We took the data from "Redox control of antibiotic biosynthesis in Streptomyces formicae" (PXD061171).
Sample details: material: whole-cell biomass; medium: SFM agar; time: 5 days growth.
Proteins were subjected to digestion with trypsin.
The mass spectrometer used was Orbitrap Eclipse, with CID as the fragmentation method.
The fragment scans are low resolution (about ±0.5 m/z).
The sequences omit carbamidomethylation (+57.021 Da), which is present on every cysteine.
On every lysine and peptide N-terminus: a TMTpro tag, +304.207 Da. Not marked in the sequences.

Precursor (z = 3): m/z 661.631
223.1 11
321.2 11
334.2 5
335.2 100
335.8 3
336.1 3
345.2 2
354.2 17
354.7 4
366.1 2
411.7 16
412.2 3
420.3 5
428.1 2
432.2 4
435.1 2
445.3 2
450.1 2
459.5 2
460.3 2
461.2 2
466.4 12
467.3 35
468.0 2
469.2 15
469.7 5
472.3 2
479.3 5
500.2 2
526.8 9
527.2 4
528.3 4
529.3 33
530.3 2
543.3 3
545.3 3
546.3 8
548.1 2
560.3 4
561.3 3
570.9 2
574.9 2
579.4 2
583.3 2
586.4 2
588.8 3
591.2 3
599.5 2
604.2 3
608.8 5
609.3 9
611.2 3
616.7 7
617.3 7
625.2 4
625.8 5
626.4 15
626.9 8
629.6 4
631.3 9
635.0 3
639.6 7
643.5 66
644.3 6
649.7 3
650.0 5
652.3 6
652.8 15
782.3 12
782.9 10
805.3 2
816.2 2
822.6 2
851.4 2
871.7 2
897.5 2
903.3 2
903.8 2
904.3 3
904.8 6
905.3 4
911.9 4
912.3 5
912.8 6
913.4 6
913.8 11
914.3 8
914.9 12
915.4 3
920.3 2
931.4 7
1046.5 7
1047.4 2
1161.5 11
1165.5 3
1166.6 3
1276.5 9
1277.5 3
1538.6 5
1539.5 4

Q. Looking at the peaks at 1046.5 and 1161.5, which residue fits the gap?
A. The interval measures 115.0 and matches aspartate (D), residue mass 115.0.

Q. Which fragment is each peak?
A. 223.1 (y4²⁺), 560.3 (y5), 354.2 (y6²⁺), 411.7 (y7²⁺), 469.2 (y8²⁺), 526.8 (y9²⁺), 782.3 (y14²⁺), 420.3 (b1), 591.2 (b3), 931.4 (b6), 466.4 (b6²⁺), 1046.5 (b7), 1161.5 (b8), 1276.5 (b9), 1538.6 (b11), 904.8 (b14²⁺), 543.3 (y5-NH3), 913.4 (b6-H2O), 914.3 (b6-NH3), 1047.4 (b7 M+1), 1539.5 (b11 M+1)

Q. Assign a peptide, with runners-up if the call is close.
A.
* DNGPQDDDDFDGGRR, probability 0.99

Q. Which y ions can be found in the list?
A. y4, y5, y6, y7, y8, y9 and y14.

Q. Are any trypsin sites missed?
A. Missed after R14; count 1.

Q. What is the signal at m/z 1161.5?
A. m/z 1161.5 is labelled b8, which refers to the first 8 residues (DNGPQDDD), charge 1+.

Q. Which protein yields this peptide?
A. Transcription termination factor Rho (rho, A0A291QGB5), residues 255 to 269.